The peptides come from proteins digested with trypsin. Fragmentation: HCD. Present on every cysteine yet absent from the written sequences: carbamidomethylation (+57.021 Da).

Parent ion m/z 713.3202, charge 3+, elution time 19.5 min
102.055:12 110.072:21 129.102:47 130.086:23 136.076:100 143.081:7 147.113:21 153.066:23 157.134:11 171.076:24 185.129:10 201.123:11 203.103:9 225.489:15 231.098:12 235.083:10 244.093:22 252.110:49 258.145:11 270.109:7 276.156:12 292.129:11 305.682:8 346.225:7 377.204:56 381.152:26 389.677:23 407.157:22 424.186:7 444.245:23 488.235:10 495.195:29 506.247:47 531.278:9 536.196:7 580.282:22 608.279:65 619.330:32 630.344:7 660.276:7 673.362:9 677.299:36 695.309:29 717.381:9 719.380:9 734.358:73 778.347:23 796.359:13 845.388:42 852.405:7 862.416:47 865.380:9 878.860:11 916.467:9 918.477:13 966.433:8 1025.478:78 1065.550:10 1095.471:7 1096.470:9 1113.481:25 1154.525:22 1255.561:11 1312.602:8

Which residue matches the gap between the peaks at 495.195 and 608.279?
That is a gap of 113.084, so it matches leucine or isoleucine (L/I) (residue mass 113.084).

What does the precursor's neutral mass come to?
2136.939 Da, the result of (m/z minus 1.00728) times 3.

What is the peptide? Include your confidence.
NHEGGLSTSTEYQDIETEK - 99%

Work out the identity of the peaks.
ion	m/z
y1 +K	147.113
y2 +E	276.156
y3 +T	377.204
y4 +E	506.247
y5 +I	619.330
y6 +D	734.358
y7 +Q	862.416
y8 +Y	1025.478
y9 +E	1154.525
y10 +T	1255.561
b2 +NH	252.110
b3 +E	381.152
b5 +GG	495.195
b6 +L	608.279
b7 +S	695.309
b8 +T	796.359
b11 +STE	1113.481
y1-H2O	129.102
y1-NH3	130.086
y2-H2O	258.145
y4-H2O	488.235
y7-NH3	845.388
b2-NH3	235.083
b7-H2O	677.299
b8-H2O	778.347
b8-H2O^2	389.677
b9-H2O	865.380
b10-H2O	966.433
b11-H2O	1095.471
a6	580.282
internal LS	201.123
internal TE-CO	203.103
internal TE	231.098
internal QD	244.093
internal YQ	292.129
internal YQD	407.157
internal EYQD	536.196
imm. E	102.055
imm. H	110.072
imm. Y	136.076
b11-H2O isotope	1096.470